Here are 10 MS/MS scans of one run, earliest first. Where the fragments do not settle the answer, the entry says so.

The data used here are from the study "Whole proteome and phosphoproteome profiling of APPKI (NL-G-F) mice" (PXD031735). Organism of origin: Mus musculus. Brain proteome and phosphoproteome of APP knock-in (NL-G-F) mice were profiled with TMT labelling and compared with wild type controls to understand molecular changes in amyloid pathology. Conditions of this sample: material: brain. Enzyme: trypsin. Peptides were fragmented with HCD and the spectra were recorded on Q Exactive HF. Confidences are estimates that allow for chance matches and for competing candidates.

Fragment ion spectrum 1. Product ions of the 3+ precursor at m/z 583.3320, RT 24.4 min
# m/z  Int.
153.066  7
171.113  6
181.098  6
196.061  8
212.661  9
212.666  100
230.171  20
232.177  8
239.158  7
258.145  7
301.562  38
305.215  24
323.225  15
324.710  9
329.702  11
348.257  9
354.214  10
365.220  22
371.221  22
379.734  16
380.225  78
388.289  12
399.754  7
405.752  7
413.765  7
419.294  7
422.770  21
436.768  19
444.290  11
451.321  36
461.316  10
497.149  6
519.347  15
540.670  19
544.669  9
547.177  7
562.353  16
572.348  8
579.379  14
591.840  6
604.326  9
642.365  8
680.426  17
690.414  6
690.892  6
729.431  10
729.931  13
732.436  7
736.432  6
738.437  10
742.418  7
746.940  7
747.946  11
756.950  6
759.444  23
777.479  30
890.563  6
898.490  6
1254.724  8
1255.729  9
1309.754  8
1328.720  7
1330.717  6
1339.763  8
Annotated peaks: [(451.321, "y1+ +K(tmtpro)"), (579.379, "y2+ +Q"), (680.426, "y3+ +T"), (777.479, "y4+ +P"), (890.563, "y5+ +L"), (461.316, "b1+ +(tmtpro)-R"), (562.353, "y2-NH3+"), (572.348, "b2-NH3+"), (329.702, "b3-H3PO4++"), (759.444, "b4-H3PO4+"), (380.225, "b4-H3PO4++"), (436.768, "b5-H3PO4++"), (305.215, "whole tag")]
Best hit: (tmtpro)-RQS(ph)TLPTQK(tmtpro) picked at isotope +1 [75%] or (tmtpro)-RQST(ph)LPTQK(tmtpro) picked at isotope +1 [20%]
The site of the modification is ambiguous.
Organism: Mus musculus

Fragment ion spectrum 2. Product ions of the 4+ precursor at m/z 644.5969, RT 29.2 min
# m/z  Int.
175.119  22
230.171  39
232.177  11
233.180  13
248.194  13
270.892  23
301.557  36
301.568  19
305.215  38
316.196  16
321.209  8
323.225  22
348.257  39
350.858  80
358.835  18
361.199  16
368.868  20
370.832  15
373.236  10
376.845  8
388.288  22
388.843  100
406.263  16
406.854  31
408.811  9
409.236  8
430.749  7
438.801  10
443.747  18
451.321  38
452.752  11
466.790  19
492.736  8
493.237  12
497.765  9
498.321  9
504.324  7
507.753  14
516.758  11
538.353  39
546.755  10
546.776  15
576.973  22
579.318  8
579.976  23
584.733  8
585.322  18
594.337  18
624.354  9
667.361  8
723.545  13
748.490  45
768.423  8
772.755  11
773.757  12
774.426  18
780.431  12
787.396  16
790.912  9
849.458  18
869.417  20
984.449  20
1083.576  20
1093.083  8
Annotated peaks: [(451.321, "y1+ +K(tmtpro)"), (538.353, "y2+ +S"), (748.490, "y4+ +PL"), (406.263, "b1+ +(tmtpro)-T"), (667.361, "b4+ +SSS"), (869.417, "b6+ +SD"), (984.449, "b7+ +D"), (305.215, "whole tag")]
Best hit: (tmtpro)-TSSSSDDSK(tmtpro)RS(ph)PLSK(tmtpro) picked at isotope +1 [85%] or (tmtpro)-TSSSSDDS(ph)K(tmtpro)RSPLSK(tmtpro) picked at isotope +1 [5%]
The site of the modification is ambiguous.
Mods: a TMTpro tag on the N-terminus, a TMTpro tag on K9, phosphorylation on S11 and a TMTpro tag on K15 | Calculated mass: 2573.3520 Da | Explained intensity: 18% | Organism: Mus musculus

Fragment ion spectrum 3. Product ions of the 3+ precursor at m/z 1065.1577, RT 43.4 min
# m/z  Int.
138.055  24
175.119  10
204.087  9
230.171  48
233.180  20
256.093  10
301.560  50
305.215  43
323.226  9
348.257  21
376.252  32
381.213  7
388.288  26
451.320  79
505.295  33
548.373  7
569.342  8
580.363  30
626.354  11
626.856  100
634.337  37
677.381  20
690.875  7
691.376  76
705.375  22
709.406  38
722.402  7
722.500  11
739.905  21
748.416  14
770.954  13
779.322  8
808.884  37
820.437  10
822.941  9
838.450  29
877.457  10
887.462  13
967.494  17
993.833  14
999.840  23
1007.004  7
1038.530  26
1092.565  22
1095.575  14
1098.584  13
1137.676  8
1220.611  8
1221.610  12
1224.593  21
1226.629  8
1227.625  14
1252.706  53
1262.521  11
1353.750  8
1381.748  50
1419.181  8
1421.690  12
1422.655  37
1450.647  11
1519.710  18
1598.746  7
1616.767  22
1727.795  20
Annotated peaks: [(451.320, "y1+ +K(tmtpro)"), (580.363, "y2+ +E"), (709.406, "y3+ +E"), (838.450, "y4+ +E"), (820.437, "y4-H2O+"), (305.215, "whole tag")]
Best hit: (tmtpro)-MSDTEENPLEESRESGEMEEEK(tmtpro) [35%] or something else [65%]

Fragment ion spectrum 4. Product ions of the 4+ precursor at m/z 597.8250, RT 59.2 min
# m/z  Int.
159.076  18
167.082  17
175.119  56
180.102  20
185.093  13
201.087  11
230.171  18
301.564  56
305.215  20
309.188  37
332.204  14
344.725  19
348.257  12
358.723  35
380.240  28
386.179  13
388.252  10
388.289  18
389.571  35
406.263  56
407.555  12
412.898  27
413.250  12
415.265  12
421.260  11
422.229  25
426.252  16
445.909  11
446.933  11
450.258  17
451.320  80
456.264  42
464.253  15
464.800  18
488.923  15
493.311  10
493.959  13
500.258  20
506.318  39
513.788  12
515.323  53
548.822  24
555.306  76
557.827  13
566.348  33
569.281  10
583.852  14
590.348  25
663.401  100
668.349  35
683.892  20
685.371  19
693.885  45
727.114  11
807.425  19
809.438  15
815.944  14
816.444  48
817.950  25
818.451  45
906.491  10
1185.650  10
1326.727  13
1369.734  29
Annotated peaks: [(451.320, "y1+ +K(tmtpro)"), (566.348, "y2+ +D"), (663.401, "y3+ +P"), (332.204, "y3++"), (464.253, "b5++"), (513.788, "b6++ +V"), (422.229, "b8+++ +TH"), (445.909, "b9+++ +A"), (488.923, "b10+++ +E"), (906.491, "y5-NH3+"), (309.188, "b3-H3PO4++"), (358.723, "b4-H3PO4++"), (415.265, "b5-H3PO4++"), (464.800, "b6-H3PO4++"), (515.323, "b7-H3PO4++"), (555.306, "b7-H2O++"), (583.852, "b8-H3PO4++"), (683.892, "b10-H3PO4++"), (305.215, "whole tag")]
Best hit: (tmtpro)-RSS(ph)VLVTHAELM(ox)PDK(tmtpro) picked at isotope +1 [75%] or (tmtpro)-RS(ph)SVLVTHAELM(ox)PDK(tmtpro) picked at isotope +1 [20%]
The site of the modification is ambiguous.
Organism: Mus musculus

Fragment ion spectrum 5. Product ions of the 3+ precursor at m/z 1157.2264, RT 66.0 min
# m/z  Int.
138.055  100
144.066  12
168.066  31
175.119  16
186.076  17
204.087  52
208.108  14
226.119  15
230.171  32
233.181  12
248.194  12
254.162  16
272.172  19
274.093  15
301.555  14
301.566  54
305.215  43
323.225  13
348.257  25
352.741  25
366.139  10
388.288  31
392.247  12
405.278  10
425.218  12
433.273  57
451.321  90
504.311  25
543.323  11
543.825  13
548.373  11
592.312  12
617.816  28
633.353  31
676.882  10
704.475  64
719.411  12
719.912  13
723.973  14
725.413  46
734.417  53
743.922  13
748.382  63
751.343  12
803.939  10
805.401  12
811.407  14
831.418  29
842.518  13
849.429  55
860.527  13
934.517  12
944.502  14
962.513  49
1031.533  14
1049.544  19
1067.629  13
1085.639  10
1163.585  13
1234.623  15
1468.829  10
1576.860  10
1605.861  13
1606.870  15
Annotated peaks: [(451.321, "y1+ +K(tmtpro)"), (704.475, "y3+ +PR"), (352.741, "y3++"), (592.312, "y7++"), (433.273, "b1+ +(tmtpro)-Q"), (504.311, "b2+ +A"), (633.353, "b3+ +E"), (748.382, "b4+ +D"), (849.429, "b5+ +T"), (962.513, "b6+ +I"), (1049.544, "b7+ +S"), (1163.585, "b8+ +N"), (1234.623, "b9+ +A"), (860.527, "y5-H3PO4+"), (1085.639, "y7-H3PO4+"), (543.323, "y7-H3PO4++"), (734.417, "y11-H3PO4++"), (831.418, "b5-H2O+"), (944.502, "b6-H2O+"), (1031.533, "b7-H2O+"), (405.278, "a1+"), (934.517, "a6+"), (226.119, "internal PQ"), (254.162, "internal PR"), (305.215, "whole tag"), (543.825, "y7-H3PO4++ 13C")]
Best hit: (tmtpro)-QAEDTISNASSQLSS(ph)PPTSPQSS(ph)PRK(tmtpro) picked at isotope +1 [50%] or (tmtpro)-QAEDTISNASS(ph)QLSSPPTSPQSS(ph)PRK(tmtpro) picked at isotope +1 [20%] or (tmtpro)-QAEDTISNASSQLS(ph)SPPTSPQSS(ph)PRK(tmtpro) picked at isotope +1 [15%] or (tmtpro)-QAEDTISNAS(ph)SQLSSPPTSPQSS(ph)PRK(tmtpro) picked at isotope +1 [10%]
The site of the modification is ambiguous.
Organism: Mus musculus

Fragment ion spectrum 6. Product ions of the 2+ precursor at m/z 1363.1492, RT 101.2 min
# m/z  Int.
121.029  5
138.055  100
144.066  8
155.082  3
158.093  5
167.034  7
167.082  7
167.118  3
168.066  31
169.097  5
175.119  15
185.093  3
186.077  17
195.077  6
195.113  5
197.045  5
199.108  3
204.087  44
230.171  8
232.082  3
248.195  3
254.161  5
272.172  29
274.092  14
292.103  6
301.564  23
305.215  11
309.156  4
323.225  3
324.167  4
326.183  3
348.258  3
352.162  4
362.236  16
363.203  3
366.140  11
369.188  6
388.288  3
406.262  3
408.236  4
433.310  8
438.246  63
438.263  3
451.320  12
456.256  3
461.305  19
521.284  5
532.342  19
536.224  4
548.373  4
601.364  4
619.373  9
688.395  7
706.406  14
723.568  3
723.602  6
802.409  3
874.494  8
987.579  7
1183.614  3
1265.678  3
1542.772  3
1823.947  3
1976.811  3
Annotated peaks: [(175.119, "y1+ +R"), (272.172, "y2+ +P"), (536.224, "y4+ +PS(ph)"), (362.236, "b1+ +(tmtpro)-G"), (461.305, "b2+ +V"), (532.342, "b3+ +A"), (619.373, "b4+ +S"), (706.406, "b5+ +S"), (874.494, "b7+ +PA"), (987.579, "b8+ +I"), (158.093, "y1-NH3+"), (254.161, "y2-H2O+"), (438.246, "y4-H3PO4+"), (601.364, "b4-H2O+"), (688.395, "b5-H2O+"), (433.310, "a2+"), (305.215, "whole tag")]
Best hit: (tmtpro)-GVASSPAISFGQQSTATLT(ph)PS(ph)PR picked at isotope +1 [25%] or (tmtpro)-GVASSPAIS(ph)FGQQSTATLTPS(ph)PR picked at isotope +1 [25%] or (tmtpro)-GVASSPAISFGQQS(ph)TATLTPS(ph)PR picked at isotope +1 [10%] or (tmtpro)-GVASSPAISFGQQST(ph)ATLTPS(ph)PR picked at isotope +1 [5%] or something else [35%]
The site of the modification is ambiguous.

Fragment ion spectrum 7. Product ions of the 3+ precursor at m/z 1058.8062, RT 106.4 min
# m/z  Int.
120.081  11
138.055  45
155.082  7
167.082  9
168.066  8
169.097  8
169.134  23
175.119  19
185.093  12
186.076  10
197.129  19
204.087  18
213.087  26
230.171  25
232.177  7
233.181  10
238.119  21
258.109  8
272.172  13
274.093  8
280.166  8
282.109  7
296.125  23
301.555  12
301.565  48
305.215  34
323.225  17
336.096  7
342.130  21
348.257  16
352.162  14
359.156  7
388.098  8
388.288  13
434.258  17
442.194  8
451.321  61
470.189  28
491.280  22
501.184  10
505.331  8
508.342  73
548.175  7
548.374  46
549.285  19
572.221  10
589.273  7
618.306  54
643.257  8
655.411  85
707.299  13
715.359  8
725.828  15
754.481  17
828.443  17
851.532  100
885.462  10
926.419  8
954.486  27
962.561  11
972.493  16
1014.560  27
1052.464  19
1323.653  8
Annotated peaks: [(451.321, "y1+ +K(tmtpro)"), (508.342, "y2+ +G"), (655.411, "y3+ +F"), (754.481, "y4+ +V"), (851.532, "y5+ +P"), (434.258, "b1+ +(tmtpro)-E"), (549.285, "b2+ +D"), (926.419, "b5+ +S(ph)PL"), (962.561, "y6-NH3+"), (618.306, "b3-H3PO4+"), (715.359, "b4-H3PO4+"), (828.443, "b5-H3PO4+"), (885.462, "b6-H3PO4+"), (972.493, "b7-H3PO4+"), (1052.464, "b7-H2O+"), (155.082, "internal PG"), (167.082, "internal SP-H2O"), (169.134, "internal PV-CO"), (185.093, "internal SP"), (197.129, "internal PV"), (213.087, "internal PD"), (258.109, "internal EQ"), (336.096, "internal PGT(ph)"), (342.130, "internal PDE"), (470.189, "internal PDEQ"), (548.175, "internal PGT(ph)PD"), (120.081, "F immonium"), (305.215, "whole tag")]
Best hit: (tmtpro)-EDS(ph)PLGSPGS(ph)QPGT(ph)PDEQPVFGK(tmtpro) [40%] or (tmtpro)-EDS(ph)PLGS(ph)PGSQPGT(ph)PDEQPVFGK(tmtpro) [40%] or (tmtpro)-EDS(ph)PLGS(ph)PGS(ph)QPGTPDEQPVFGK(tmtpro) [15%]
The site of the modification is ambiguous.
Organism: Mus musculus

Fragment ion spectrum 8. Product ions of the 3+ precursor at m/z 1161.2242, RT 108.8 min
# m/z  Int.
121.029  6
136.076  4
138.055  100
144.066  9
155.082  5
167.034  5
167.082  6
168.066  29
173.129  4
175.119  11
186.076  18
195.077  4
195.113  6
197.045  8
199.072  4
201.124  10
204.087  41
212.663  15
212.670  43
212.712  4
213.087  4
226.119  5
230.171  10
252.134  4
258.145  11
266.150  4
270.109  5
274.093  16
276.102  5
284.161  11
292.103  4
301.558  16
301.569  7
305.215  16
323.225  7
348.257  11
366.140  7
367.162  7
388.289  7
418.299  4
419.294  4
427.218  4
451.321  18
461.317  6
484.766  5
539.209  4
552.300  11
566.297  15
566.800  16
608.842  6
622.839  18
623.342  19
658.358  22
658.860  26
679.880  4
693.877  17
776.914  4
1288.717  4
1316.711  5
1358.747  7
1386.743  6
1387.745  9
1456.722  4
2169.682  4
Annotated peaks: [(461.317, "b1+ +(tmtpro)-R"), (484.766, "b6++"), (566.297, "b7++ +Y"), (622.839, "b8++ +L"), (658.358, "b9++ +A"), (1386.743, "b10+ +A"), (693.877, "b10++"), (201.124, "y2-H3PO4+"), (776.914, "b12-H2O++"), (1358.747, "a10+"), (136.076, "Y immonium"), (305.215, "whole tag"), (566.800, "b7++ 13C"), (623.342, "b8++ 13C"), (658.860, "b9++ 13C"), (1387.745, "b10+ 13C")]
Best hit: (tmtpro)-RPSHEGYLAAPSLEGPGPDGDGQM(ox)QLVTS(ph)L picked at isotope +2 [40%] or (tmtpro)-RPSHEGYLAAPS(ph)LEGPGPDGDGQM(ox)QLVTSL picked at isotope +2 [15%] or (tmtpro)-RPSHEGYLAAPSLEGPGPDGDGQM(ox)QLVT(ph)SL picked at isotope +2 [5%] or something else [40%]
The site of the modification is ambiguous.

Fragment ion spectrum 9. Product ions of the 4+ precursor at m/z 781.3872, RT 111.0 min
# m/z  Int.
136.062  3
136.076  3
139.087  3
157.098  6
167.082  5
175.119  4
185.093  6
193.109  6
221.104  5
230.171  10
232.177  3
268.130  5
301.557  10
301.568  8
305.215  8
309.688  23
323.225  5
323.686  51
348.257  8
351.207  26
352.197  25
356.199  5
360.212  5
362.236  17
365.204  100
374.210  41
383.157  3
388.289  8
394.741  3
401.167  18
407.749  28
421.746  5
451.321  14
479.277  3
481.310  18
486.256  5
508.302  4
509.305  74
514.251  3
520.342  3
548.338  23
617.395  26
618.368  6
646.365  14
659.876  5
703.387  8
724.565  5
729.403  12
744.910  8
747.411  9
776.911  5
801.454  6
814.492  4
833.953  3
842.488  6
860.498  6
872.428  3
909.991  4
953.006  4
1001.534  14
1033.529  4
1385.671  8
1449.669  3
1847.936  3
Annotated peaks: [(451.321, "y1+ +K(tmtpro)"), (362.236, "b1+ +(tmtpro)-G"), (509.305, "b2+ +F"), (646.365, "b3+ +H"), (323.686, "b3++"), (747.411, "b4+ +T"), (374.210, "b4++"), (860.498, "b5+ +I"), (479.277, "b6++ +P"), (520.342, "y2-H3PO4+"), (617.395, "y3-H3PO4+"), (729.403, "b4-H2O+"), (365.204, "b4-H2O++"), (842.488, "b5-H2O+"), (421.746, "b5-H2O++"), (481.310, "a2+"), (618.368, "a3+"), (157.098, "internal PS-CO"), (167.082, "internal PS-H2O"), (185.093, "internal PS"), (352.197, "internal HTI"), (401.167, "internal PSTD"), (514.251, "internal PSTDI"), (305.215, "whole tag")]
Best hit: (tmtpro)-GFHTIPSTDISM(ox)FTLS(ph)RDPS(ph)K(tmtpro) picked at isotope +1 [20%] or (tmtpro)-GFHTIPS(ph)TDISM(ox)FTLSRDPS(ph)K(tmtpro) picked at isotope +1 [20%] or (tmtpro)-GFHTIPSTDIS(ph)M(ox)FTLSRDPS(ph)K(tmtpro) picked at isotope +1 [15%] or (tmtpro)-GFHTIPST(ph)DISM(ox)FTLSRDPS(ph)K(tmtpro) picked at isotope +1 [15%] or something else [30%]
The site of the modification is ambiguous.

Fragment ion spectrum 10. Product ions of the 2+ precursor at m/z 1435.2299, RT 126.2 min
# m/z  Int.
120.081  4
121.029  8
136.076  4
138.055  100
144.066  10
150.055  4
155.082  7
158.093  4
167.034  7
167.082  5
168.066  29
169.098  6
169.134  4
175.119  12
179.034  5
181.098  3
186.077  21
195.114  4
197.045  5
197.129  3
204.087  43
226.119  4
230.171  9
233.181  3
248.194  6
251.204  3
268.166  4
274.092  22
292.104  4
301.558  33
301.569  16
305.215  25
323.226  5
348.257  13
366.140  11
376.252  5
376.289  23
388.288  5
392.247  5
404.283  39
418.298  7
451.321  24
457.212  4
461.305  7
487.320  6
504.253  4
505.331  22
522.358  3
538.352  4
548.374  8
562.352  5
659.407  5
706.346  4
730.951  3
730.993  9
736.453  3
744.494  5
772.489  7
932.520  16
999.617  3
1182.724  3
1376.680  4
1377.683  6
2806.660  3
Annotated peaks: [(175.119, "y1+ +R"), (504.253, "y4+ +SQN"), (706.346, "y6+ +TT"), (932.520, "y8+ +LL"), (1376.680, "y13+"), (404.283, "b1+ +(tmtpro)-V"), (505.331, "b2+ +T"), (659.407, "b4+ +PG"), (772.489, "b5+ +I"), (999.617, "b7+ +LN"), (158.093, "y1-NH3+"), (487.320, "b2-H2O+"), (376.289, "a1+"), (744.494, "a5+"), (268.166, "internal PGI"), (305.215, "whole tag"), (1377.683, "y13+ 13C")]
Best hit: (tmtpro)-VTPGILNLS(ph)PDNSAGDLLTTSQNR picked at isotope +2 [90%]
Mods: a TMTpro tag on the N-terminus and phosphorylation on S9 | Calculated mass: 2866.4398 Da | Explained intensity: 28% | Organism: Mus musculus